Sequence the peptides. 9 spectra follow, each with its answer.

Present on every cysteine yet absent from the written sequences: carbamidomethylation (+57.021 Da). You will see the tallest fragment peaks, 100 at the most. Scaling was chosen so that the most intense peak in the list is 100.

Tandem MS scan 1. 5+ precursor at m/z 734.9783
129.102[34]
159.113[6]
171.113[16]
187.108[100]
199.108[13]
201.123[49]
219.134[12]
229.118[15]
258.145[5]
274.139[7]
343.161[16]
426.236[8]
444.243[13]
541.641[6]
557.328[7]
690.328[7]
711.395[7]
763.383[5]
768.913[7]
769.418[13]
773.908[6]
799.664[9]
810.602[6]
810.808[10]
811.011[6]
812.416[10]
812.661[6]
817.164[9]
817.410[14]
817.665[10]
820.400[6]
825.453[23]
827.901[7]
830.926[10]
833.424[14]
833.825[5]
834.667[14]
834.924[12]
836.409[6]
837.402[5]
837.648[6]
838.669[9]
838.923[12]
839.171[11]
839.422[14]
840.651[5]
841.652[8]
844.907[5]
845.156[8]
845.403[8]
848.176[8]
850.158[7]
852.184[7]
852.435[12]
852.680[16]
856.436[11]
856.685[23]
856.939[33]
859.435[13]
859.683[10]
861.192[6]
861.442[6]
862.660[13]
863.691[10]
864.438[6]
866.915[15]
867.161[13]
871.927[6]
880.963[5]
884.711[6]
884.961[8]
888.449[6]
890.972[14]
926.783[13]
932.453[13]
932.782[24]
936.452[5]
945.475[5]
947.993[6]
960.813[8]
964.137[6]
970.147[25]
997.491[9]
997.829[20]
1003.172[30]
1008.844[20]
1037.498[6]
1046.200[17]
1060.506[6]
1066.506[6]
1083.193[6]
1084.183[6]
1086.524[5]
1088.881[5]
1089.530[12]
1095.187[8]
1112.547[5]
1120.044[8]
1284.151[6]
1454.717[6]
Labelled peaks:
y2: 219.134
y15++: 830.926
b2: 229.118
b3: 343.161
b13++: 768.913
b14++: 825.453
b15++: 890.972
b16++: 947.993
b19++: 1120.044
b24+++: 932.453
b25++: 1454.717
b25+++: 970.147
b26+++: 1003.172
b28+++: 1088.881
y17-NH3++: 936.452
a2: 201.123
internal VKES: 444.243
b13++ 13C: 769.418
b24+++ 13C: 932.782
Likeliest peptide: DLNVEKPNKRVNELMNNDDERSPSIVKESVIS isolated at M+2
Est. probability: 90%
Other candidates: n/a
Stretches of unproven order: D1-L2, V4-E13, E20-S24, K27-E28, S29-V30, I31-S32

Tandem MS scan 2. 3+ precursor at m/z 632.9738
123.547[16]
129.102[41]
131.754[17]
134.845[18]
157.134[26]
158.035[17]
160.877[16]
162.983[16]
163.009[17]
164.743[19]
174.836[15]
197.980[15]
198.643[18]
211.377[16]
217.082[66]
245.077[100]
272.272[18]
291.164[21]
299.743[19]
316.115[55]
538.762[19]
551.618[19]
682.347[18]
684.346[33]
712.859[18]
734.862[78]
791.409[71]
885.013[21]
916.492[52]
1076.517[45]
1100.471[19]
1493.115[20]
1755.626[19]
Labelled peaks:
y3: 291.164
y8: 916.492
y9: 1076.517
y9++: 538.762
y11++: 684.346
y12++: 734.862
y13++: 791.409
y14+++: 551.618
b2: 245.077
b3: 316.115
a2: 217.082
Likeliest peptide: DEAITYKCPKDREGKS
Est. probability: 90%
Other candidates: n/a
Error: -2.7 ppm
Specificity: one end was not made by the enzyme
Stretches of unproven order: D1-E2, Y6-K7, P9-E13, G14-S16

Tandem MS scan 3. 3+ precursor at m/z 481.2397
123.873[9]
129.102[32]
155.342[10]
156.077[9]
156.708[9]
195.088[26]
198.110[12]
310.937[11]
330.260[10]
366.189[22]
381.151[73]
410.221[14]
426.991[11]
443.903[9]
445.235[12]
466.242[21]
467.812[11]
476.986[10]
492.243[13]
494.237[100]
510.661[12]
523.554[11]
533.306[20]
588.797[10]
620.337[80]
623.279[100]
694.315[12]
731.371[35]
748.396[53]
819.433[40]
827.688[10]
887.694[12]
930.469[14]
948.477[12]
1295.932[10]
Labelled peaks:
y4: 533.306
y5: 620.337
y6: 748.396
y7: 819.433
y7++: 410.221
y8: 948.477
y10++: 588.797
b2: 195.088
b4: 381.151
b5: 494.237
b6: 623.279
b7: 694.315
y1-H2O: 129.102
y6-NH3: 731.371
y6-NH3++: 366.189
y8-H2O: 930.469
a5: 466.242
Likeliest peptide: HGADIEAQSERTK
Est. probability: 99%
Other candidates: n/a
Error: +1.1 ppm
Specificity: one end was not made by the enzyme
Stretches of unproven order: H1-G2, E10-K13

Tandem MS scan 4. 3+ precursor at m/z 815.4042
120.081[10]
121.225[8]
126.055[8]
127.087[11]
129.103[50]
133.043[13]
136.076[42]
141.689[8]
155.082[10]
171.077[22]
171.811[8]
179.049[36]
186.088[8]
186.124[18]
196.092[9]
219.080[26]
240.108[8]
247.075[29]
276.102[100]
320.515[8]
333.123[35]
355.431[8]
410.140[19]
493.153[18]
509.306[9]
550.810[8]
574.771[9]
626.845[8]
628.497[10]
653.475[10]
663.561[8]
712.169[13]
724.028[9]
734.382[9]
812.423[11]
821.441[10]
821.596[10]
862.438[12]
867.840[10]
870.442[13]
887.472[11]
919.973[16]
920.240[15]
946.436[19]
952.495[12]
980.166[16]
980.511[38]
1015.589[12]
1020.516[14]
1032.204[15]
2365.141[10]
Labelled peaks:
y1: 179.049
y2: 276.102
y3: 333.123
y4: 493.153
y17++: 952.495
b2: 247.075
b3: 410.140
b15++: 870.442
b16++: 919.973
a2: 219.080
internal GP-CO: 127.087
internal GP: 155.082
internal GK: 186.124
Imm-C(cam): 133.043
Imm-Y: 136.076
Likeliest peptide: DMYMGKTTKLQLSKNVICGPC
Est. probability: 90%
Other candidates: n/a
Error: +7.2 ppm
Specificity: one end was not made by the enzyme
Stretches of unproven order: D1-M2, G5-N15

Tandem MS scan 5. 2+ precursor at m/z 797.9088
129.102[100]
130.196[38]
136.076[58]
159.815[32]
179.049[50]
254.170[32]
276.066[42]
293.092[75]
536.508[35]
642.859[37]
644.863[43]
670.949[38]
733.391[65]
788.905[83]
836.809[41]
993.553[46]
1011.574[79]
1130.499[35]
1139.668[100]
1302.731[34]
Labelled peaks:
y1: 179.049
y2: 293.092
y12++: 733.391
b9: 1011.574
b10: 1139.668
b11: 1302.731
y2-NH3: 276.066
b9-H2O: 993.553
b11-H2O++: 642.859
parent-H2O++: 788.905
Imm-Y: 136.076
Likeliest peptide: EPSLRILAMKYNC
Est. probability: 90%
Other candidates: n/a
Error: +1.5 ppm
Specificity: one end was not made by the enzyme
Stretches of unproven order: P2-M9

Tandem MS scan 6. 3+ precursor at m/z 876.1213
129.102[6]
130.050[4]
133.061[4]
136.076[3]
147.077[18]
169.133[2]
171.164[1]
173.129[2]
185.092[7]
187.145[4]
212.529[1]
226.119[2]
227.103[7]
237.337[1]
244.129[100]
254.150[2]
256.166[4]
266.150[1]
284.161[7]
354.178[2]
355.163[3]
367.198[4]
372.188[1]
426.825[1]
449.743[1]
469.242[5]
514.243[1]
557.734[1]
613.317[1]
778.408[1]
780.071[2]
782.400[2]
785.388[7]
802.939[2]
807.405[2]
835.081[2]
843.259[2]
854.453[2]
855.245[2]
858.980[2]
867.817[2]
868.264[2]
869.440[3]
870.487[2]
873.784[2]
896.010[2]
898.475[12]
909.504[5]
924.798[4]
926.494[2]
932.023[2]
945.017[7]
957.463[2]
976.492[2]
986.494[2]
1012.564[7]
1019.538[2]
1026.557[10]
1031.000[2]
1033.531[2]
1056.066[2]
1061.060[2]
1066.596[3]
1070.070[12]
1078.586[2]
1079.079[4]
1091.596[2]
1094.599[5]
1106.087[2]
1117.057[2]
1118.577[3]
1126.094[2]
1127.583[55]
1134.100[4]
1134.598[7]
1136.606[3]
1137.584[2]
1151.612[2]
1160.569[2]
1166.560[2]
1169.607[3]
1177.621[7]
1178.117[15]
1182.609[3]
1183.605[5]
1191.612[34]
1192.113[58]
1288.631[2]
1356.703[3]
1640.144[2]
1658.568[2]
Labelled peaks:
y1: 147.077
y2: 244.129
y3: 372.188
b9: 785.388
b10: 898.475
b10++: 449.743
b12: 1094.599
b13: 1151.612
b18++: 858.980
b19++: 909.504
b20++: 945.017
b21++: 1026.557
b22++: 1070.070
b23++: 1127.583
b24++: 1191.612
y1-NH3: 130.050
y2-H2O: 226.119
y2-NH3: 227.103
y3-H2O: 354.178
y3-NH3: 355.163
y10-H2O: 1160.569
y11-H2O: 1288.631
y15-NH3++: 807.405
y21-NH3++: 1126.094
b22-H2O++: 1061.060
b23-H2O++: 1118.577
b24-H2O++: 1182.609
a12: 1066.596
internal PVG: 254.150
Imm-Y: 136.076
b24++ 13C: 1192.113
Likeliest peptide: DGGAGRVTAIPVGPAQRLTAYSDQPQ isolated at M+1
Est. probability: 99%
Other candidates: n/a
Stretches of unproven order: D1-A9, P11-V12, P14-L18

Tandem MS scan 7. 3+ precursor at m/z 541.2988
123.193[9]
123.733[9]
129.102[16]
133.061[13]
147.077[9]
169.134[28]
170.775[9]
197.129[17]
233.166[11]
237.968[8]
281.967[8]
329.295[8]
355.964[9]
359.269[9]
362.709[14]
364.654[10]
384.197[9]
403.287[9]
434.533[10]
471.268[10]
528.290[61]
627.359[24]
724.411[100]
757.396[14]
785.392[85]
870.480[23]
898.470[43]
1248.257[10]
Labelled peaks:
y4: 471.268
y5: 528.290
y6: 627.359
y7: 724.411
y7++: 362.709
b9: 785.392
b10: 898.470
b9-H2O++: 384.197
a9: 757.396
a10: 870.480
internal PV-CO: 169.134
internal PV: 197.129
Likeliest peptide: DGGAGRVTAIPVGPAQR
Est. probability: 90%
Other candidates: n/a
Error: +3.1 ppm
Specificity: one end was not made by the enzyme
Stretches of unproven order: D1-A9, P14-R17

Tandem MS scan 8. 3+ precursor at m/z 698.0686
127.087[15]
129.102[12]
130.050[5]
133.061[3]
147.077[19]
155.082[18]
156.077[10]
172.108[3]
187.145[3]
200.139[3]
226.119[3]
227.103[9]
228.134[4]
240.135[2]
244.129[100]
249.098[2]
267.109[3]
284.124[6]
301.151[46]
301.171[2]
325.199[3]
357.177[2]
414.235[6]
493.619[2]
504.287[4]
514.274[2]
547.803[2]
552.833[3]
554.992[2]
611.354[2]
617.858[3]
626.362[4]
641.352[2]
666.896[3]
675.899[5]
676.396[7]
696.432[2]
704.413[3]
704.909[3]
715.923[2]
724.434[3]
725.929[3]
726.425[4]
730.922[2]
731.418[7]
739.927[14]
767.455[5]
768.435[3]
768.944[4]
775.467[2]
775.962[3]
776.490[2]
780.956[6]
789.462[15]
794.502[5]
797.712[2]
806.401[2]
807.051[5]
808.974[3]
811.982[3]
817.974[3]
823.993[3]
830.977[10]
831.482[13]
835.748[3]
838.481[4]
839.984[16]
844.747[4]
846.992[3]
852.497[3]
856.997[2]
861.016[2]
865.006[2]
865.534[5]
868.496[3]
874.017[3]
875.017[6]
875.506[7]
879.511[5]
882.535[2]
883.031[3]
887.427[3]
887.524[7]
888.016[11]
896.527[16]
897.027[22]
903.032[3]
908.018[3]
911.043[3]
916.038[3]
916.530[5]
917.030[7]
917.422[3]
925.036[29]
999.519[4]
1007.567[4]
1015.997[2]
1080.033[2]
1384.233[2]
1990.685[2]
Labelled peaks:
y1: 147.077
y2: 244.129
y3: 301.151
y4: 414.235
b3: 325.199
b7: 794.502
b8: 865.534
b11++: 626.362
b12++: 675.899
b13++: 739.927
b14++: 789.462
b15++: 839.984
b16++: 896.527
b17++: 925.036
y1-NH3: 130.050
y2-H2O: 226.119
y2-NH3: 227.103
y3-NH3: 284.124
y16-H2O++: 875.506
b7-H2O: 776.490
b10-H2O++: 552.833
b12-H2O++: 666.896
b13-H2O++: 730.922
b13-NH3++: 731.418
b15-H2O++: 830.977
b16-H2O++: 887.524
b16-NH3++: 888.016
b17-H2O++: 916.038
b17-NH3++: 916.530
internal GP-CO: 127.087
internal GP: 155.082
internal AK: 200.139
internal VQ: 228.134
internal EVQ: 357.177
b12++ 13C: 676.396
b15-H2O++ 13C: 831.482
b16++ 13C: 897.027
b17-NH3++ 13C: 917.030
Likeliest peptide: APRKNKVAKEEVQVTLGPQ
Est. probability: 99%
Other candidates: n/a
Error: +1.9 ppm
Specificity: one end was not made by the enzyme
Stretches of unproven order: A1-R3, K4-V7, K9-E11

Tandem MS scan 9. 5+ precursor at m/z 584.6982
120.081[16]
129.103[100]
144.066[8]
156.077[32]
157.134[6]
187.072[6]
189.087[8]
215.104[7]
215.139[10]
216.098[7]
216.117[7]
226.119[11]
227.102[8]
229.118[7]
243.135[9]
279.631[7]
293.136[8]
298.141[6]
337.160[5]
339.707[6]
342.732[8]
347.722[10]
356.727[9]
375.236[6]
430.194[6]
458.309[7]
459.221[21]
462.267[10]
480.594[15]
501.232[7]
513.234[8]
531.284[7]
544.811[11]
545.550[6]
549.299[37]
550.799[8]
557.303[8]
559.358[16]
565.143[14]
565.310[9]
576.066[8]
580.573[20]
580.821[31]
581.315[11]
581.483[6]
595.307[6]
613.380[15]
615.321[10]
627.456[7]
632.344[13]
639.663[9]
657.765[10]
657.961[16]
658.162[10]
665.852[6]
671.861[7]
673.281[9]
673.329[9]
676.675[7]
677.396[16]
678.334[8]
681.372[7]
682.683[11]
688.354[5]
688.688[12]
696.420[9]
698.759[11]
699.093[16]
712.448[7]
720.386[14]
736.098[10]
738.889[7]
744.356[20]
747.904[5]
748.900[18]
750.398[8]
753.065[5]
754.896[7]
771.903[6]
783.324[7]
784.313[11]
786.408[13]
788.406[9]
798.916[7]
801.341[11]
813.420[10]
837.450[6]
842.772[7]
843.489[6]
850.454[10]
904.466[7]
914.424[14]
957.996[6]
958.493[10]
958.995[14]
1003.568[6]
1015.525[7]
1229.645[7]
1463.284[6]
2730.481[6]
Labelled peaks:
y1: 156.077
y2: 293.136
y4: 501.232
y5++: 279.631
y6: 673.281
y7: 801.341
y8: 914.424
y12++: 678.334
y14++: 798.916
y18+++: 688.354
b4: 459.221
b6++: 337.160
b7: 744.356
y7-NH3: 784.313
y9-NH3++: 513.234
y17-H2O++: 958.493
y17-NH3++: 958.995
b2-H2O: 226.119
b2-NH3: 227.102
internal SQVD: 430.194
y18+++ 13C: 688.688
Likeliest peptide: DKSQVDALEVTHKLEALQIQN[Deamidated]GHAHH
Est. probability: 98%
Other candidates: n/a
Error: -3.0 ppm
Stretches of unproven order: D1-Q4, V5-D6, E9-H12, K13-L14, E15-Q18, H23-A24

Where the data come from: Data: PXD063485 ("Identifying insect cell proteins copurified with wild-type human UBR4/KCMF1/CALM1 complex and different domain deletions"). The material is from Trichoplusia ni. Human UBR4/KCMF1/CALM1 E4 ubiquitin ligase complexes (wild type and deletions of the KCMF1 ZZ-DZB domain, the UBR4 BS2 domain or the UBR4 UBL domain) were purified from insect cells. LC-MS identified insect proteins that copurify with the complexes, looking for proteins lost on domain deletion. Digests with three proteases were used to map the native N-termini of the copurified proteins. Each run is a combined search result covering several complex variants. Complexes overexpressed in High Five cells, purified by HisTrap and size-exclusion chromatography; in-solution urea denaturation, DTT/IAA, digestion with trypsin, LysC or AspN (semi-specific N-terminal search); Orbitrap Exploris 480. Experimental condition: strain: High Five cells; material: purified recombinant human UBR4/KCMF1/CALM1 complex with copurified insect proteins; extract: HisTrap affinity and size-exclusion purification. Digestion: Asp-N. Fragmentation: HCD; instrument: Orbitrap Exploris 480.